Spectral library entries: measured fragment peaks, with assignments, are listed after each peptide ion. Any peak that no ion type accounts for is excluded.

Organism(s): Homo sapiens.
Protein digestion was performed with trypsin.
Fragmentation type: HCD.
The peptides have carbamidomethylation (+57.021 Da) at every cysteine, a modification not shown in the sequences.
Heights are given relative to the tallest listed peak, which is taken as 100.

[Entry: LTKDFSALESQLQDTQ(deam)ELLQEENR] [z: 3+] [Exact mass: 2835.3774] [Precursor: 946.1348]
# MZ;I(rel);assignment
675.305;100;y5
788.392;90;y6
547.245;58;y4
1030.522;57;y8
901.469;47;y7
418.205;36;y3
1375.611;31;y11
289.161;29;y2
120.081;26;immonium F
1260.598;24;y10
763.392;24;b7
876.470;22;b8
1503.676;21;y12
1005.523;19;b9
101.071;11;immonium Q
1159.555;11;y9
242.149;10;internal QL
216.098;10;internal SQ
658.281;10;y5-NH3
175.118;9;y1
243.133;9;internal LE
601.804;8;b11-H2O++
830.403;7;b15-H2O++
1333.698;7;b12
657.293;7;y5-H2O
858.470;6;b8-H2O
244.093;6;internal QD
357.176;6;internal LQD
230.150;5;internal TK
394.698;5;y6++
102.055;5;immonium E
231.098;5;internal TQ(deam)
Chance of being right: 0.99

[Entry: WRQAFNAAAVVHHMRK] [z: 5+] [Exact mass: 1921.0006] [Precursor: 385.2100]
# MZ;I(rel);assignment
489.283;100;y8++
453.764;27;y7++
404.228;25;y6++
402.205;22;b6++
393.693;22;b6-NH3++
437.725;21;b7++
120.083;20;immonium F
429.212;19;b7-NH3++
354.695;18;y5++
524.801;14;y9++
708.383;9;y5
803.400;7;b6
689.360;7;b5
129.104;7;y1-H2O
143.120;7;internal AV-CO
159.094;7;immonium W
110.073;6;immonium H
171.115;6;internal AV
807.454;5;y6
542.293;5;b4
326.524;5;y8+++
434.256;4;y3
428.720;4;b7-H2O++
147.115;4;y1
242.154;2;internal AAV
237.138;2;internal VH
130.088;2;y1-NH3
286.164;1;y4++
Chance of being right: 0.99

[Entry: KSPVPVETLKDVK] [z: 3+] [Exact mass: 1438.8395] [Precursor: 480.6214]
# MZ;I(rel);assignment
129.103;100;y1-H2O
246.181;23;y2
147.113;18;y1
130.086;15;y1-NH3
1028.600;13;y9
832.474;12;y7
412.256;11;b4
326.172;9;internal PVE
157.098;9;b3++
198.124;7;b2-H2O
514.803;7;y9++
703.431;4;y6
216.135;3;b2
357.215;3;internal LKD
458.259;3;internal TLKD
102.056;3;immonium E
361.208;3;y3
489.305;3;y4
284.159;3;internal SPV
395.231;2;b4-NH3
608.372;2;b6
101.108;2;a1
931.539;2;y8
394.246;2;b4-H2O
228.172;2;y2-H2O
Chance of being right: 0.99